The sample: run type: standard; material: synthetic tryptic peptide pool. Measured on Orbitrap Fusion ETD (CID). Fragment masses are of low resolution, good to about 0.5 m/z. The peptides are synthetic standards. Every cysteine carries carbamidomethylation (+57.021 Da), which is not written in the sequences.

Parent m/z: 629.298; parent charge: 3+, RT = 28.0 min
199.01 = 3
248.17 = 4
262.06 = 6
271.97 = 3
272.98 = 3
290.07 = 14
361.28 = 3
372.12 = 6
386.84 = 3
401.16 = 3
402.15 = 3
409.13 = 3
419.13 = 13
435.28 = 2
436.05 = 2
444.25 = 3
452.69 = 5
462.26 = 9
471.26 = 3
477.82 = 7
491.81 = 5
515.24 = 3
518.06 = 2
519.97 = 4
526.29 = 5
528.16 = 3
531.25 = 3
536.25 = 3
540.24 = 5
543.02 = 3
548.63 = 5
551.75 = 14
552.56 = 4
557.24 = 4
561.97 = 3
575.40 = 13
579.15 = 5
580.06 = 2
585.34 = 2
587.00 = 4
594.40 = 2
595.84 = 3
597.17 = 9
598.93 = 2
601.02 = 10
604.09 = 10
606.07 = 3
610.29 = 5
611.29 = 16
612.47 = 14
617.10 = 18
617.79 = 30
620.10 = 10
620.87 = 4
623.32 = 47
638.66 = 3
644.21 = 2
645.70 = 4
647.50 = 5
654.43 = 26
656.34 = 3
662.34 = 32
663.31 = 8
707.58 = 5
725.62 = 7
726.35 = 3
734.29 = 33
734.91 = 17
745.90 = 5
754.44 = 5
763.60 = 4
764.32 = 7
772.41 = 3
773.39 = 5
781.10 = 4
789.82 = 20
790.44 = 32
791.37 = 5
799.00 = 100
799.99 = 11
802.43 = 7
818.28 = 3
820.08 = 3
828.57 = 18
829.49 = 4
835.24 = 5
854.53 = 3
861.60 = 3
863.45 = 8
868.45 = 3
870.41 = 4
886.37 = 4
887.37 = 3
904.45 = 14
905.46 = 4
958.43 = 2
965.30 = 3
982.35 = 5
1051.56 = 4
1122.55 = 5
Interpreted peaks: {"y2": 248.17, "a2": 262.06, "b2": 290.07, "y3": 361.28, "b3": 419.13, "y8++": 452.69, "y4": 462.26, "y9++": 526.29, "y5": 575.40, "b4": 579.15, "b4 13C": 580.06, "p-H2O+++": 623.32, "y12++": 654.43, "y6": 662.34, "y6 13C": 663.31, "y13++": 734.29, "b6": 764.32, "y7-H2O": 772.41, "y7": 790.44, "y7 13C": 791.37, "y14++": 799.00, "b7-NH3": 818.28, "b7": 835.24, "y15++": 863.45, "b15++": 870.41, "y8": 904.45, "y8 13C": 905.46, "b8": 982.35, "y9": 1051.56, "y10": 1122.55}
Peptide candidates:
* CEECGKAFNQSLTLTK - 99%
Mods: only the fixed ones; Elemental formula: C78H128N22O28S2; Calculated mass: 1884.8710 Da; Explained intensity: 51%; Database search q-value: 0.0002; Observed mass: 1884.872 Da; Order not fixed by the main ion series: G5-K6